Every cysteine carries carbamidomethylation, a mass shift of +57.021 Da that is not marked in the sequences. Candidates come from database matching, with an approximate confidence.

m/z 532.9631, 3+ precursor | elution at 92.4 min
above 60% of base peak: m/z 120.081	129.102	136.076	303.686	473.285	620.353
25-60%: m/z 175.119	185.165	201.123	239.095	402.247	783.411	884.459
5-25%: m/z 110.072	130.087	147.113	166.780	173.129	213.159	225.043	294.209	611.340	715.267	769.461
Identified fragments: 175.119 y1 +R | 402.247 y4 +GVA | 473.285 y5 +A | 620.353 y6 +F | 783.411 y7 +Y | 884.459 y8 +T | 213.159 b2 +LV | 185.165 a2 | 173.129 int. SL-CO | 201.123 int. SL | 120.081 immonium F | 136.076 immonium Y
Leading candidate: LVSLSNVTYFAGVAR [99%]
Mass error: +0.2 ppm
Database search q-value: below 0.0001
Protein: DNA polymerase III PolC-type (polC, Q8DWE0)
Location: 634-648
Protein's organism: Streptococcus mutans
Residues whose order the peaks leave open: L1-V2, S3-V7, G12-A14

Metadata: The sample was prepared from Streptococcus mutans serotype C. Experimental condition: material: cytoplasmic membrane; medium: Terleckyj defined medium; genotype: wild type. Enzyme: trypsin. The instrument in this experiment was Q Exactive HF.